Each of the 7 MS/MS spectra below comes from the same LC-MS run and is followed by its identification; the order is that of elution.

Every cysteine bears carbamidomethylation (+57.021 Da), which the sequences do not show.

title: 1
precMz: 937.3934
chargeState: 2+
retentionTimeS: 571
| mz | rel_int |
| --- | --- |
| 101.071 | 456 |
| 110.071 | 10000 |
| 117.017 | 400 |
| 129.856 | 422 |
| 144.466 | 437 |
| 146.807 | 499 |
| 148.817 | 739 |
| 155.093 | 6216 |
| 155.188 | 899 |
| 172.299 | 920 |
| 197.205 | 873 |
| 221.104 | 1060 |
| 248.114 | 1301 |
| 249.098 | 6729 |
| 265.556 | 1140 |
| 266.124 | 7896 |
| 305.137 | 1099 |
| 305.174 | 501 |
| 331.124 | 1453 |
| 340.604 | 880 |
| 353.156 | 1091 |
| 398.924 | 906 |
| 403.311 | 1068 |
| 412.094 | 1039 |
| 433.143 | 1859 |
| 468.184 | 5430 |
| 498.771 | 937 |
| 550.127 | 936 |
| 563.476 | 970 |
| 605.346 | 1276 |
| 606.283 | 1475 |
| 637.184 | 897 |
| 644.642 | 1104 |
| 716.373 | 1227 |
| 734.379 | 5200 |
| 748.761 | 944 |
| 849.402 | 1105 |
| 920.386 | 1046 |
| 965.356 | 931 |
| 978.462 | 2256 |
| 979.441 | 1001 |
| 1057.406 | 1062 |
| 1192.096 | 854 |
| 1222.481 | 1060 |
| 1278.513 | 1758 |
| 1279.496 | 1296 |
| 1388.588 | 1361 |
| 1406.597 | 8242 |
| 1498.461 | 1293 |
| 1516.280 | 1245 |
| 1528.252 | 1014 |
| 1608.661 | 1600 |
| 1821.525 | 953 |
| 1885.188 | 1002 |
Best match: HQSDPSEDEDERSSQK, probability 90%
Modifications: none | Cleavages seen: 5 of 15
Assignments:
ion	m/z
Imm-Q	101.071
Imm-H	110.071
b2-H2O	248.114
b2-NH3	249.098
b2	266.124
int(QSD)	331.124
b3	353.156
b4	468.184
y6-H2O	716.373
y6	734.379
y7	849.402
y12-H2O	1388.588
y12	1406.597
y14	1608.661

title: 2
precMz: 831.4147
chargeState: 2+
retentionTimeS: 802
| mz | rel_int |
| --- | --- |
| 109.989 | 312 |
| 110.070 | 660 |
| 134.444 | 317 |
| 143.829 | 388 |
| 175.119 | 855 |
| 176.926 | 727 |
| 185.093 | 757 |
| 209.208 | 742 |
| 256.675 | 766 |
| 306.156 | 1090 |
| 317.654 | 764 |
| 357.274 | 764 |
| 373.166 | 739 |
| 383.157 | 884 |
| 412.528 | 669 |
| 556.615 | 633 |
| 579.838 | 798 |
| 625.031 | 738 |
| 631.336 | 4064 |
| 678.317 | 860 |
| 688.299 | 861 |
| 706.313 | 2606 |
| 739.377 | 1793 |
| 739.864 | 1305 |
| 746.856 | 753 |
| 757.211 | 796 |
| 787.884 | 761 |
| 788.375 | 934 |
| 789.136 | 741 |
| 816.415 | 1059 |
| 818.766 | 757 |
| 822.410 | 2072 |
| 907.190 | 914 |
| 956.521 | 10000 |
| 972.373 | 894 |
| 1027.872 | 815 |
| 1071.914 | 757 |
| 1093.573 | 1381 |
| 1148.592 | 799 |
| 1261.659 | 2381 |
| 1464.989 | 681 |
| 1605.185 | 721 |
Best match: SPSEPAHPEATTPGKR, probability 90%
Modifications: none | Cleavages seen: 6 of 15
Assignments:
ion	m/z
Imm-H	110.070
y1	175.119
b2	185.093
int(PAH)	306.156
b4-H2O	383.157
y12^2	631.336
a7	678.317
b7-H2O	688.299
b7	706.313
y14^2	739.377
y15^2	787.884
precursor-H2O^2	822.410
y9	956.521
y10	1093.573
y12	1261.659

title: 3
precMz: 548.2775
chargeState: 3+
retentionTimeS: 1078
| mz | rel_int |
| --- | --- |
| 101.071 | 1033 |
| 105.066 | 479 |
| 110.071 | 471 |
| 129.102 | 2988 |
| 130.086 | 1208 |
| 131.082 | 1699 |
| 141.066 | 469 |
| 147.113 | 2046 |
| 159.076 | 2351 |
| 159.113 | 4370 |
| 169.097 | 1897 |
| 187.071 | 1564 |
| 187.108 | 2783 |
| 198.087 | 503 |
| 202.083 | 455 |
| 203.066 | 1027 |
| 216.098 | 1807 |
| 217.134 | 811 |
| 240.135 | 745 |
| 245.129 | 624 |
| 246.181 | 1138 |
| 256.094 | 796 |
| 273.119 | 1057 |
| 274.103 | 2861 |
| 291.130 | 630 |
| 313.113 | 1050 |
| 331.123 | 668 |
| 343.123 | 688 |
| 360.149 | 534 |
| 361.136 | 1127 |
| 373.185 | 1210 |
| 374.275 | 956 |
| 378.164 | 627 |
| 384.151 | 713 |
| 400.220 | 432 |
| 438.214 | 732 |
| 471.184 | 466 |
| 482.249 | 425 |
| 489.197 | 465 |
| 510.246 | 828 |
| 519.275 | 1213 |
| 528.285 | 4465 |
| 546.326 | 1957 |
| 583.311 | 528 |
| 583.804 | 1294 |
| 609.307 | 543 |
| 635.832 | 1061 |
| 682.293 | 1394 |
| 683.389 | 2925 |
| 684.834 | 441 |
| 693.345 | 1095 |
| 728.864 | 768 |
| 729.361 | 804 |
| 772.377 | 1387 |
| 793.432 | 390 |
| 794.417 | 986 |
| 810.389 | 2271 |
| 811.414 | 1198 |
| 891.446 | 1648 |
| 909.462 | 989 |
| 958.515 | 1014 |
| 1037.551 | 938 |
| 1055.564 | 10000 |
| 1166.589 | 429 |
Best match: VSADSQPFQHGDKVK, probability 99%
Modifications: none | Cleavages seen: 11 of 14
Assignments:
ion	m/z
Imm-Q	101.071
Imm-H	110.071
y1-H2O	129.102
y1-NH3	130.086
int(SA-CO)	131.082
int(SA-H2O)	141.066
y1	147.113
int(SA)	159.076
a2	159.113
b2-H2O	169.097
int(AD)	187.071
b2	187.108
int(SQ-H2O)	198.087
int(DS)	203.066
int(SQ)	216.098
int(PF-CO)	217.134
b3-H2O	240.135
int(PF)	245.129
y2	246.181
int(SAD-H2O)	256.094
int(SAD)	274.103
int(DSQ-H2O)	313.113
int(DSQ)	331.123
int(SADS)	361.136
int(QPF)	373.185
y3	374.275
int(GDKV)	400.220
int(PFQH)	510.246
y9-H2O^2	519.275
y9^2	528.285
y5	546.326
y10-H2O^2	583.311
y10-NH3^2	583.804
y11^2	635.832
int(PFQHGD)	682.293
y6	683.389
y12-NH3^2	684.834
y12^2	693.345
y13^2	728.864
y13^2 iso1	729.361
y14^2	772.377
y7-H2O	793.432
y7-NH3	794.417
y8	958.515
y9-H2O	1037.551
y9	1055.564
y10-NH3	1166.589

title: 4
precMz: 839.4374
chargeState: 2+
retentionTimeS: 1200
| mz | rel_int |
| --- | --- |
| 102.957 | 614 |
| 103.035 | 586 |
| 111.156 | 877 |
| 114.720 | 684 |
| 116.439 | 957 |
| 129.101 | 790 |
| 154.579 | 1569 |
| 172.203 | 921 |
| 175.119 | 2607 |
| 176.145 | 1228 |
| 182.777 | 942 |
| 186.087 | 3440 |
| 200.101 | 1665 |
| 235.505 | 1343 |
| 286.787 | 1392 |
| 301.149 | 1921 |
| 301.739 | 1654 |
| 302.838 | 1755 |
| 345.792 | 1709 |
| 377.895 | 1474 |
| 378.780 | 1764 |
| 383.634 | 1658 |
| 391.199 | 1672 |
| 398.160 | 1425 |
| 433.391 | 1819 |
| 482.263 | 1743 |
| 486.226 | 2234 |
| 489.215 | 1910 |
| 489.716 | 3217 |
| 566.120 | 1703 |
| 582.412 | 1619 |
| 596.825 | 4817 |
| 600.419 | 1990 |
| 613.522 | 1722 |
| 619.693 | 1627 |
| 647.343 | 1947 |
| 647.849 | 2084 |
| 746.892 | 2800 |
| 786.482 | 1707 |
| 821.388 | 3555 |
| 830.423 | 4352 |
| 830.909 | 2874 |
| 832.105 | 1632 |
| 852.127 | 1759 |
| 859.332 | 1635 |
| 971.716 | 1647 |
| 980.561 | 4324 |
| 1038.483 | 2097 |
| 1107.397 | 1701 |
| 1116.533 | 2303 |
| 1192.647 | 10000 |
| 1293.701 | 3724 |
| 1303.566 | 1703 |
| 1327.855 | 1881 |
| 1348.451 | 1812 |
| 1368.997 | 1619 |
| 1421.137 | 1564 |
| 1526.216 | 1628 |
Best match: GQAQTPDGHADKALLR, probability 90%
Modifications: none | Cleavages seen: 7 of 15
Assignments:
ion	m/z
y1	175.119
b2	186.087
int(QA)	200.101
int(AQT)	301.149
y9-NH3^2	482.263
b5	486.226
y11^2	596.825
y5	600.419
y12^2	647.343
y12^2 iso1	647.849
y14^2	746.892
y7	786.482
precursor-H2O^2	830.423
precursor-NH3^2	830.909
y9	980.561
y11	1192.647
y12	1293.701

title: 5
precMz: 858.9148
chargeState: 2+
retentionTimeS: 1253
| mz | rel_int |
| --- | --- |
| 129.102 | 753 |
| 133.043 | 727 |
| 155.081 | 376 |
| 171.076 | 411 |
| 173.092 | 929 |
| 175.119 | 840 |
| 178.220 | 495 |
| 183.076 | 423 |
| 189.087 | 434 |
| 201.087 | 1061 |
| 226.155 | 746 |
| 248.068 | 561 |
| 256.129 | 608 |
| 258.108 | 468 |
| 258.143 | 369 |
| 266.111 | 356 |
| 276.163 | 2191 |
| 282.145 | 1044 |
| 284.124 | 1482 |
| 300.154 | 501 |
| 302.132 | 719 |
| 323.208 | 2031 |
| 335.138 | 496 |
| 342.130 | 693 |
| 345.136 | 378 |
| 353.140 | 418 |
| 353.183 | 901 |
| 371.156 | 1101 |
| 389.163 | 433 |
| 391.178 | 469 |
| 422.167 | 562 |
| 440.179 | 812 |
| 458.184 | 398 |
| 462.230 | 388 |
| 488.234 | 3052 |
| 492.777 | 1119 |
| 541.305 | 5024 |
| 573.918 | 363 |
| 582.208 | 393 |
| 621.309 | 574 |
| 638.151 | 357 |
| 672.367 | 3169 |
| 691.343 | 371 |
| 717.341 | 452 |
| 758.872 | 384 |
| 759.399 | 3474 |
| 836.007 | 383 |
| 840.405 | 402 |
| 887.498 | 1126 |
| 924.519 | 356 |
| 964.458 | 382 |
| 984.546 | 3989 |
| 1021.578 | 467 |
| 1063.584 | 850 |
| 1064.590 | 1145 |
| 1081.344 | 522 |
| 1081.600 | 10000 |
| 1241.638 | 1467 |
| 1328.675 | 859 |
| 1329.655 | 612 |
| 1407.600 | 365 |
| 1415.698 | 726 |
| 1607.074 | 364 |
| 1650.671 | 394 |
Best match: EATSSCPPKSPLGETR, probability 99%
Modifications: only the fixed ones | Cleavages seen: 12 of 15
Assignments:
ion	m/z
Imm-C(cam)	133.043
int(TS-H2O)	171.076
a2	173.092
y1	175.119
b2-H2O	183.076
int(TS)	189.087
b2	201.087
int(PK)	226.155
int(SC)	248.068
y2	276.163
int(LGE-H2O)	282.145
b3-H2O	284.124
int(LGE)	300.154
b3	302.132
int(PPK)	323.208
b4-H2O	371.156
b4	389.163
b5-H2O	458.184
y4	462.230
y9^2	492.777
y10^2	541.305
y11^2	621.309
y6	672.367
y14^2	758.872
y7	759.399
y8	887.498
y9	984.546
y10-H2O	1063.584
y10-NH3	1064.590
y10	1081.600
y11	1241.638
y12	1328.675
y13	1415.698

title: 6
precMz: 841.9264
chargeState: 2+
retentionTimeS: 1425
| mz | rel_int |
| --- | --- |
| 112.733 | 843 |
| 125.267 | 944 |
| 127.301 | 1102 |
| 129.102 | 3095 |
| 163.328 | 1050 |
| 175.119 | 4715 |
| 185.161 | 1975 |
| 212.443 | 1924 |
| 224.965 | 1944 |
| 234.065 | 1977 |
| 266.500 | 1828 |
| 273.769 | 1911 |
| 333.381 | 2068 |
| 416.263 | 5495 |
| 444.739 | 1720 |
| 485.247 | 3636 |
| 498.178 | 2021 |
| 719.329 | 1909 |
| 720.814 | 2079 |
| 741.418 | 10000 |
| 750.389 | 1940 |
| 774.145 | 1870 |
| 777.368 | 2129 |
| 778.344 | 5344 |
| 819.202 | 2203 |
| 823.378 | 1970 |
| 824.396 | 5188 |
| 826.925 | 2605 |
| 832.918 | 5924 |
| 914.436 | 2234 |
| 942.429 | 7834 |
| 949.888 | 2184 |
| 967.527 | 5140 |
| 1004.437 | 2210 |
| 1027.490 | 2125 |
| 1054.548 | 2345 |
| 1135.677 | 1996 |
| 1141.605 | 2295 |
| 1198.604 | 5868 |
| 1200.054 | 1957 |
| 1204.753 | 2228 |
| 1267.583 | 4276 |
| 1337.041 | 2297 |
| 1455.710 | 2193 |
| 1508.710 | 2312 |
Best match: ARQEGSSPEPVEGLAR, probability 99%
Modifications: none | Cleavages seen: 8 of 15
Assignments:
ion	m/z
y1	175.119
y4	416.263
b4	485.247
y7	741.418
precursor-H2O^2	832.918
a9	914.436
b9	942.429
y9	967.527
y10	1054.548
y11	1141.605
y12	1198.604
b12	1267.583
y14	1455.710
b15	1508.710

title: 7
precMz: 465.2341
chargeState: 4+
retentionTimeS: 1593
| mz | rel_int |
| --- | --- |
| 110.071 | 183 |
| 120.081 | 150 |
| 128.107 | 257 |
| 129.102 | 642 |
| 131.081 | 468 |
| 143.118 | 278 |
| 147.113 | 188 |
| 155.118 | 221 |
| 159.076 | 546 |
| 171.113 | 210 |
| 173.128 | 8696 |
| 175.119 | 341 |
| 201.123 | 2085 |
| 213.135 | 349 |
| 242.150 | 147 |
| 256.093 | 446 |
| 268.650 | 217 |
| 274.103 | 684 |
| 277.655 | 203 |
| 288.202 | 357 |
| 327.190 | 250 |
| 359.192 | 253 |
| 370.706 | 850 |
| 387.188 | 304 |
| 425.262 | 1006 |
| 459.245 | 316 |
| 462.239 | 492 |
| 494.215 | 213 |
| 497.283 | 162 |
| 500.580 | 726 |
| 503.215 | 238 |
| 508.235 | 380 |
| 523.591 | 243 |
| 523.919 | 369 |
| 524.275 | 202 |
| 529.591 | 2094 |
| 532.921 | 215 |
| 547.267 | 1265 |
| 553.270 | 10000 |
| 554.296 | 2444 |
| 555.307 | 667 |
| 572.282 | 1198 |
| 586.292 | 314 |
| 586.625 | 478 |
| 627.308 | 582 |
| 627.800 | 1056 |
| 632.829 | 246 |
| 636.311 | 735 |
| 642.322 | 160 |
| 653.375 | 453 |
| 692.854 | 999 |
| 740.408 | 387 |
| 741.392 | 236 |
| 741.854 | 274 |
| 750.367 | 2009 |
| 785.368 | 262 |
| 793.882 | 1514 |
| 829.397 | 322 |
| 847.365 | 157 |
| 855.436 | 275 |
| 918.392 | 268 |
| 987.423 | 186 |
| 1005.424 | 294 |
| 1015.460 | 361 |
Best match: TVASDLQKCDSVEHLR, probability 99%
Modifications: only the fixed ones | Cleavages seen: 15 of 15
Assignments:
ion	m/z
Imm-H	110.071
int(AS-CO)	131.081
int(VA-CO)	143.118
int(AS)	159.076
int(VA)	171.113
a2	173.128
y1	175.119
b2	201.123
y3^2	213.135
int(LQ)	242.150
int(ASD-H2O)	256.093
y4-H2O^2	268.650
int(ASD)	274.103
y4^2	277.655
y2	288.202
y5^2	327.190
b4	359.192
y6^2	370.706
int(ASDL)	387.188
y3	425.262
y11^3	462.239
y12^3	500.580
y8^2	508.235
y13^3	529.591
y14^3	553.270
y9^2	572.282
y15^3	586.292
y15^3 iso1	586.625
y10-H2O^2	627.308
y10-NH3^2	627.800
y10^2	636.311
y5	653.375
y11^2	692.854
y6	740.408
y12-NH3^2	741.854
y12^2	750.367
y13-NH3^2	785.368
y13^2	793.882
y14^2	829.397
y7	855.436
y8	1015.460

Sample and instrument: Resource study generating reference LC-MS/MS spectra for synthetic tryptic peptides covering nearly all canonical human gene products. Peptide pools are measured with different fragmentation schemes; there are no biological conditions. The technique used to fragment the peptides was HCD. The sample consists of synthetic peptides.